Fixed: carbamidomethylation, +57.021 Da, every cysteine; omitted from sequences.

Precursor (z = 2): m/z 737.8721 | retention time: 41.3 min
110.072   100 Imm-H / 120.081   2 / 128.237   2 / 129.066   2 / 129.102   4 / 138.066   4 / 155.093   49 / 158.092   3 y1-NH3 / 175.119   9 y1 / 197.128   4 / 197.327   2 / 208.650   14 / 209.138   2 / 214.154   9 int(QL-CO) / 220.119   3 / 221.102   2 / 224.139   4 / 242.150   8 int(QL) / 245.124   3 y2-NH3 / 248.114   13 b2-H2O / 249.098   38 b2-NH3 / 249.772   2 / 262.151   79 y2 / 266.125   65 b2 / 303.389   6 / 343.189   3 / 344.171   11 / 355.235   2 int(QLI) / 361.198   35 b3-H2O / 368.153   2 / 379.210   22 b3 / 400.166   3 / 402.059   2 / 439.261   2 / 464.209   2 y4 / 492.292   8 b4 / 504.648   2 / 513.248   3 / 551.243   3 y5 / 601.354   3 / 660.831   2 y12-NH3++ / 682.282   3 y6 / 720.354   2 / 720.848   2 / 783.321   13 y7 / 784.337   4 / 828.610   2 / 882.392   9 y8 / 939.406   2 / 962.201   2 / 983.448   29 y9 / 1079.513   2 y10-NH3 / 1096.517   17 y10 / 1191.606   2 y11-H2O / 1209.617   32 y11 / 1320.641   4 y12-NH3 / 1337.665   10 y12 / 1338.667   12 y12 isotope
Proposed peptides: {"HQLITVTMSSDSR": "almost certain, 99%"}
PTMs: none; Elemental formula: C60H103N19O22S; Monoisotopic mass: 1473.7246 Da; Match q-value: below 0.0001; From protein: Dihydrolipoamide acetyltransferase component of pyruvate dehydrogenase complex (PDHX, A0ABI7YLK9); Location: 520-532

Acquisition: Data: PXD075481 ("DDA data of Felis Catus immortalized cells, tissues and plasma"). The sample was prepared from Felis catus. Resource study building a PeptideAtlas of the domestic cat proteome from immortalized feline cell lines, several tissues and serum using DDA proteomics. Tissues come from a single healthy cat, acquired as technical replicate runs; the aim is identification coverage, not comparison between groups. Recorded for this sample: material: brain tissue; health: healthy. The peptides result from digestion with trypsin. Instrument used: Q Exactive HF. Fragmentation used: HCD.